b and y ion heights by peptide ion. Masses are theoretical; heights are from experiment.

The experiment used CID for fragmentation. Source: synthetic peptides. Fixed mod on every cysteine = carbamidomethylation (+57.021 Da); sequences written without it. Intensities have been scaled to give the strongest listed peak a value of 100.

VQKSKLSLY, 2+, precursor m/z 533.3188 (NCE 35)
182.0812 <28> y1,
222.1343 <1> b4 2+,
228.1343 <24> b2,
295.1652 <13> y2,
342.7238 <1> b6 2+,
355.7078 <4> y6 2+,
356.2292 <3> b3,
382.1973 <2> y3,
386.2398 <9> b7 2+,
419.7553 <17> y7 2+,
443.2613 <100> b4,
483.7846 <14> y8 2+,
495.2813 <6> y4,
571.3562 <4> b5,
623.3763 <5> y5,
684.4403 <9> b6,
710.4083 <33> y6,
771.4723 <14> b7,
838.5033 <72> y7,
884.5564 <45> b8

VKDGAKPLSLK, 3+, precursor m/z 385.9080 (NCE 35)
130.6021 <7> y2 2+,
147.1128 <5> y1,
200.6132 <2> b4 2+,
228.1707 <13> b2,
260.1969 <2> y2,
279.1865 <51> y5 2+,
300.1792 <14> b6 2+,
343.1976 <13> b3,
347.2289 <9> y3,
348.7056 <4> b7 2+,
378.7525 <5> y7 2+,
400.2191 <4> b4,
405.2476 <2> b8 2+,
407.2633 <45> y8 2+,
448.7636 <4> b9 2+,
460.3130 <5> y4,
464.7767 <100> y9 2+,
471.2562 <14> b5,
505.3057 <10> b10 2+,
528.8242 <64> y10 2+,
557.3657 <44> y5,
599.3511 <12> b6,
685.4607 <1> y6

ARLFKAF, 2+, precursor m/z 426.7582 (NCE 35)
166.0863 <35> y1,
228.1455 <4> b2,
237.1234 <29> y2,
244.6526 <5> b4 2+,
308.7001 <5> b5 2+,
341.2296 <2> b3,
344.2187 <100> b6 2+,
365.2183 <5> y3,
391.2396 <1> y6 2+,
488.2980 <15> b4,
512.2867 <1> y4,
616.3929 <74> b5,
625.3708 <3> y5,
687.4301 <23> b6

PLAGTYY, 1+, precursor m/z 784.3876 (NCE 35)
282.1812 <15> b3,
339.2027 <15> b4,
345.1445 <15> y2,
440.2504 <42> b5,
446.1922 <2> y3,
503.2137 <4> y4,
574.2507 <25> y5,
603.3137 <100> b6,
687.3348 <6> y6

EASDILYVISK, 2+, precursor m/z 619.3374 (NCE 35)
201.0870 <2> b2,
234.1448 <14> y2,
347.2289 <22> y3,
403.1460 <2> b4,
446.2973 <41> y4,
516.2300 <10> b5,
519.2975 <5> y9 2+,
554.8160 <3> y10 2+,
609.3607 <74> y5,
629.3141 <5> b6,
722.4447 <100> y6,
792.3774 <4> b7,
835.5287 <12> y7,
891.4458 <6> b8,
950.5557 <7> y8,
1004.5299 <6> b9,
1037.5878 <13> y9,
1091.5619 <1> b10

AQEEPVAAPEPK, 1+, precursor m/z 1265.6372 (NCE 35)
458.1881 <2> b4,
470.2609 <63> y4,
541.2980 <36> y5,
555.2409 <6> b5,
612.3351 <37> y6,
654.3093 <8> b6,
711.4036 <2> y7,
725.3464 <14> b7,
796.3835 <46> b8,
808.4564 <100> y8,
893.4363 <3> b9,
937.4989 <26> y9,
1022.4789 <29> b10,
1066.5415 <14> y10,
1194.6001 <1> y11